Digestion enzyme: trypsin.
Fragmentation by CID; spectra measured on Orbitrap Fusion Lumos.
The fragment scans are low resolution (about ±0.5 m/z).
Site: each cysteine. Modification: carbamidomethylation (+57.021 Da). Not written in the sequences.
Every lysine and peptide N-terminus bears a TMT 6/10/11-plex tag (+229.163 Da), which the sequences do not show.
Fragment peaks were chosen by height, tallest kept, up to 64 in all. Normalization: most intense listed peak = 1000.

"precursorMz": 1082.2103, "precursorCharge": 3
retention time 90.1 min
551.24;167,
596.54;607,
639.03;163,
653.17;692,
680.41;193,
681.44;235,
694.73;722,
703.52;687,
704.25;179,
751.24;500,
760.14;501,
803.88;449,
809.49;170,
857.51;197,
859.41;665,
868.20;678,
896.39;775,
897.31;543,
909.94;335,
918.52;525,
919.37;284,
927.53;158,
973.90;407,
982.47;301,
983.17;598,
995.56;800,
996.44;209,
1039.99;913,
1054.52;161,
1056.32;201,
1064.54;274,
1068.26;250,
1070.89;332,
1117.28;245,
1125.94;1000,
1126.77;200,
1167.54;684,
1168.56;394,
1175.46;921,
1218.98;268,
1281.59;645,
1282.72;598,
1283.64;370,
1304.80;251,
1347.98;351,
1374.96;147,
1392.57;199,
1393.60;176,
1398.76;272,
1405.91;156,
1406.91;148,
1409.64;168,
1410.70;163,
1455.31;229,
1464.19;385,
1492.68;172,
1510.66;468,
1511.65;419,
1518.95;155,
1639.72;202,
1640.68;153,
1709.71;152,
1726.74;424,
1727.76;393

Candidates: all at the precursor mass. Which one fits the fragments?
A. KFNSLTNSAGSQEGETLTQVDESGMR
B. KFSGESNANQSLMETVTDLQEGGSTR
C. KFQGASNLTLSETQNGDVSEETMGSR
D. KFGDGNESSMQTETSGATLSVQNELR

C (KFQGASNLTLSETQNGDVSEETMGSR). Matched b and y ions by option: 1 for A, 3 for B, 31 for C and 3 for D.

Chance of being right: 99%
Interpreted peaks: 1125.94 = b17^2; 1175.46 = b18^2; 1039.99 = b15^2; 995.56 = y9; 896.39 = y8; 653.17 = b8^2; 703.52 = b9^2; 1167.54 = y11; 868.20 = b12^2; 1281.59 = y12; 596.54 = b7^2; 1282.72 = y12 13C; 897.31 = y8 13C; 918.52 = b13^2; 760.14 = b10^2; 1510.66 = y14; 1726.74 = y16; 1511.65 = y14 13C; 1168.56 = y11 13C; 1727.76 = y16 13C; 1464.19 = b23^2; 1347.98 = b21^2; 982.47 = b14^2; 1218.98 = b19^2; 1304.80 = b8; 1068.26 = b16^2; 996.44 = y9 13C; 1639.72 = y15; 1392.57 = y13-NH3; 680.41 = y6; 1393.60 = y13-NH3 13C; 1492.68 = y14-H2O or b24^2; 809.49 = y7; 1409.64 = y13; 551.24 = y5; 1410.70 = y13 13C; 1405.91 = b9; 1518.95 = b10; 1640.68 = y15 13C; 1709.71 = y16-NH3; 1406.91 = b9 13C